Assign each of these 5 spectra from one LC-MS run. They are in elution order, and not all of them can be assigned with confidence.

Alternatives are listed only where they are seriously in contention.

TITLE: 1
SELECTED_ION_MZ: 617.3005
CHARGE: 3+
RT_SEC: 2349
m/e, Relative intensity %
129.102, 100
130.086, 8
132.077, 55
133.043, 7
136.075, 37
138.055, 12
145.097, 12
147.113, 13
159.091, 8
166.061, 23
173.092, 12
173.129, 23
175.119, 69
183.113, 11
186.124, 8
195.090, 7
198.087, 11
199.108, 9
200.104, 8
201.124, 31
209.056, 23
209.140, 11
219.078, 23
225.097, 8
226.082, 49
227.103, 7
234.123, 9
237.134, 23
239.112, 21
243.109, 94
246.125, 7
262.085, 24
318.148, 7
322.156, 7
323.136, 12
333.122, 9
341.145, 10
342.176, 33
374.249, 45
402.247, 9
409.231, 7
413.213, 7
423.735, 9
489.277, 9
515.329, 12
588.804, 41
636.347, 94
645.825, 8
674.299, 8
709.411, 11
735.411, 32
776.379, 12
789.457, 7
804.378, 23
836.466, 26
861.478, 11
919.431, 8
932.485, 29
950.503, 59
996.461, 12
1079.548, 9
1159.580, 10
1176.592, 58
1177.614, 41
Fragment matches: 175.119 = y1, 374.249 = y3, 489.277 = y4, 636.347 = y5, 735.411 = y6, 836.466 = y7, 950.503 = y8, 1079.548 = y9, 1176.592 = y10, 588.804 = y10++, 645.825 = y11++, 243.109 = b2, 342.176 = b3, 413.213 = b4, 674.299 = b6, 932.485 = y8-H2O, 1159.580 = y10-NH3, 225.097 = b2-H2O, 226.082 = b2-NH3, 173.129 = int. TV-CO, 183.113 = int. TV-H2O, 199.108 = int. PT(+27.99)-CO, 201.124 = int. TV, 219.078 = int. AM(+15.99), 227.103 = int. PT(+27.99), 262.085 = int. M(+15.99)N, 318.148 = int. VAM(+15.99), 323.136 = int. NPT(+27.99)-H2O, 333.122 = int. AM(+15.99)N, 341.145 = int. NPT(+27.99)
Rank 1: NQVAM(+15.99)NPT(+27.99)NTVFDAKR
Reliability: strong
Molecular formula: C77H124N24O27S | Calculated mass: 1848.8788 Da | Precursor error: +0.4 ppm | Cleavages seen: 13 of 15 | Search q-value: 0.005 | Protein match: Heat shock protein 70 (DPMN_076441, A0A9D3YM93) | Position in protein: 57-72 | Protein's organism: Dreissena polymorpha

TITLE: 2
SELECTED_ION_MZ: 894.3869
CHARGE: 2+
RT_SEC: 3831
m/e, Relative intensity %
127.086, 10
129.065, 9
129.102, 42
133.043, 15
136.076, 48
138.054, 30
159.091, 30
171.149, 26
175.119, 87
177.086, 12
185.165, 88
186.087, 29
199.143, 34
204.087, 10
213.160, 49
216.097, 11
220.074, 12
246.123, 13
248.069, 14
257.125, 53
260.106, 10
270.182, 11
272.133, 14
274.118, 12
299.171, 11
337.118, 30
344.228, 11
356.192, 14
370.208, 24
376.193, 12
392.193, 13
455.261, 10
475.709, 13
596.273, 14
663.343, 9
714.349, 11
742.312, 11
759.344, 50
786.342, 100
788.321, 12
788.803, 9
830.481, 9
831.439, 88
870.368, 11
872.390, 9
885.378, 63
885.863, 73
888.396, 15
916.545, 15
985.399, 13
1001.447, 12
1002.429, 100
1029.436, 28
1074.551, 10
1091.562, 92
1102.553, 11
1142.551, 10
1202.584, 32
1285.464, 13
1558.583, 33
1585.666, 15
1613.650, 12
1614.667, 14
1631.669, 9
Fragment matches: 175.119 = y1, 376.193 = y3, 596.273 = y5, 759.344 = y6, 888.396 = y7, 1002.429 = y8, 788.321 = y12++, 213.160 = b2, 786.342 = b6, 1029.436 = b8, 1613.650 = b13, 272.133 = y2-NH3, 742.312 = y6-NH3, 870.368 = y7-H2O, 985.399 = y8-NH3, 1285.464 = y10-NH3, 1558.583 = y12-NH3, 185.165 = a2, 1585.666 = a13, 885.378 = parent-H2O++, 885.863 = parent-NH3++, 246.123 = int. SW-CO, 274.118 = int. SW, 136.076 = Y immonium, 159.091 = W immonium, 1614.667 = b13 isotope
Rank 1: LVSWYDNEYGYSNR with a sodium ion in place of a proton (+21.982 Da); the site is not settled
Reliability: strong
Protein match: Glyceraldehyde-3-phosphate dehydrogenase (DPMN_123012, A0A9D4GTI0) | Position in protein: 310-323 | Protein's organism: Dreissena polymorpha

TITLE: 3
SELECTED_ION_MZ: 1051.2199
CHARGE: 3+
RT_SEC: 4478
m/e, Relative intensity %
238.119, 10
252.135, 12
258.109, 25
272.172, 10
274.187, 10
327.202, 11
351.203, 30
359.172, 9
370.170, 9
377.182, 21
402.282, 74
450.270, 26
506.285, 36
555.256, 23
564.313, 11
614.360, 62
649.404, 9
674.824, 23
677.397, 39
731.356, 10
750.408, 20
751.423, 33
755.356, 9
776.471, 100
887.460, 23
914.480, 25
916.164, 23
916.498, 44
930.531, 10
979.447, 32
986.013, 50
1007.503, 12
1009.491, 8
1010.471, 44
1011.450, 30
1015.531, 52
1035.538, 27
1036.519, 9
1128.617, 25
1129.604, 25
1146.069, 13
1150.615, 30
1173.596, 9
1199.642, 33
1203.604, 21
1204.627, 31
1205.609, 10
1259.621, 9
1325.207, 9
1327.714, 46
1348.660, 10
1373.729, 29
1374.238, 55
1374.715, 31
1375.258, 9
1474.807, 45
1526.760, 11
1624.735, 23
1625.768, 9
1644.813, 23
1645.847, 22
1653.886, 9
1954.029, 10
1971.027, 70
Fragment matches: 402.282 = y3, 614.360 = y5, 751.423 = y6, 914.480 = y7, 1015.531 = y8, 1128.617 = y9, 1199.642 = y10, 1327.714 = y12, 750.408 = y14++, 1653.886 = y16, 1971.027 = y19, 986.013 = y19++, 1035.538 = y20++, 1325.207 = y26++, 1373.729 = y27++, 258.109 = b3, 252.135 = int. PPG, 327.202 = int. VNI, 351.203 = int. PPGV, 450.270 = int. PPGVV, 564.313 = int. PPGVVN, 1374.238 = y27++ isotope
Rank 1: EAGFPPGVVNIVPGYGPTAGAAITYHPDVRK via the M+1 peak
Reliability: very strong
Molecular formula: C145H220N38O41 | Calculated mass: 3149.6298 Da | Cleavages seen: 15 of 30 | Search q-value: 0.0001 | Protein match: Omega-crystallin (DPMN_143512, A0A9D4GGH5) | Position in protein: 206-236 | Protein's organism: Dreissena polymorpha

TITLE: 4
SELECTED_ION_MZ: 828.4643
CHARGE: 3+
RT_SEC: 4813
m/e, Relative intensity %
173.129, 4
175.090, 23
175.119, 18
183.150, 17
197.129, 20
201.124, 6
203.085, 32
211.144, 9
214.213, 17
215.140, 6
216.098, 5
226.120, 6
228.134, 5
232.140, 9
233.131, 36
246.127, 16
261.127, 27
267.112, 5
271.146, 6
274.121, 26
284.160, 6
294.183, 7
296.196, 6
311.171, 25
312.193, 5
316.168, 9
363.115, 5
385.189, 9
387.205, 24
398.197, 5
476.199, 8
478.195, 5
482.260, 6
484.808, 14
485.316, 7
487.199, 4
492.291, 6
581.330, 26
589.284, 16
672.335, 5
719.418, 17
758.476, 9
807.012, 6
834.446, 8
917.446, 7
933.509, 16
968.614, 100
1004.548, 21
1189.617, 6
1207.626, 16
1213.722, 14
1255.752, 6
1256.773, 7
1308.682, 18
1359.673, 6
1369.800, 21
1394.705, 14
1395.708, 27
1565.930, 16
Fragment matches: 758.476 = y7, 968.614 = y9, 484.808 = y9++, 1255.752 = y12, 1369.800 = y13, 1565.930 = y15, 203.085 = b2, 316.168 = b3, 476.199 = b4, 589.284 = b5, 917.446 = b8, 175.090 = a2, 311.171 = int. NPV, 387.205 = int. IC(+57.02)I, 482.260 = int. PIAAE, 581.330 = int. PIAAEV
Rank 1: AMIC(+57.02)IITNPVNSTVPIAAEVLKK via the M+1 peak
Reliability: strong
Molecular formula: C110H192N28O32S2 | Calculated mass: 2481.3699 Da | Cleavages seen: 9 of 22 | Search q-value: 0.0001 | Protein match: Malate dehydrogenase (DPMN_015917, A0A9D4S426) | Position in protein: 135-157 | Protein's organism: Dreissena polymorpha

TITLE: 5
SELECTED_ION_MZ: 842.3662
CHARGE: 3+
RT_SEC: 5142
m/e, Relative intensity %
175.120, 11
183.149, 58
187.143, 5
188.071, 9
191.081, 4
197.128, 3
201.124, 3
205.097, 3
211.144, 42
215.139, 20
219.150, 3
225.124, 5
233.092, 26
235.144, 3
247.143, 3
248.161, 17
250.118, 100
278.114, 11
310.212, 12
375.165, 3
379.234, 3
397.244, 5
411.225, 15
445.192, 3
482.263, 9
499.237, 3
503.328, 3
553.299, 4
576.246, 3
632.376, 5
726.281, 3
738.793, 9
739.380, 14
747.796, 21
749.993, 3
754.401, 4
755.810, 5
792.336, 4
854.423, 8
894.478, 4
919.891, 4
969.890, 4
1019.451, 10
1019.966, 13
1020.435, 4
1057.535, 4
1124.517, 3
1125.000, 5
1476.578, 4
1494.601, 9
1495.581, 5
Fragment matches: 248.161 = y2, 411.225 = y3, 482.263 = y4, 553.299 = y5, 739.380 = y6, 1494.601 = y12, 747.796 = y12++, 969.890 = y16++, 278.114 = b2, 375.165 = b3, 1476.578 = y12-H2O, 738.793 = y12-H2O++, 250.118 = a2, 183.149 = int. PI-CO, 201.124 = int. SI, 211.144 = int. PI, 310.212 = int. PIV, 397.244 = int. PIVS, 445.192 = int. SIED
Rank 1: NYPIVSIEDPFDQDDWAAYTK with a potassium ion in place of a proton (+37.956 Da) (unlocalised)
Reliability: weak

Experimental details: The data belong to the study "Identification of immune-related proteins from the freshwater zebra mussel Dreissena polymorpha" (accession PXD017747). Species: Dreissena polymorpha. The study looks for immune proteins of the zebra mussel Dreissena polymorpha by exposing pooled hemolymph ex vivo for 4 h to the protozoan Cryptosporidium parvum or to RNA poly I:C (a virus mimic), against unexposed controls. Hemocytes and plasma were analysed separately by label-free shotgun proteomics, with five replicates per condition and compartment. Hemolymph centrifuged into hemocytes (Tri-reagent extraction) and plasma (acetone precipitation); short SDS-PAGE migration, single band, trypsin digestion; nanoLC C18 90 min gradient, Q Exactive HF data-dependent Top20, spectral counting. For digestion, trypsin was used. The measurements were made on Q Exactive HF.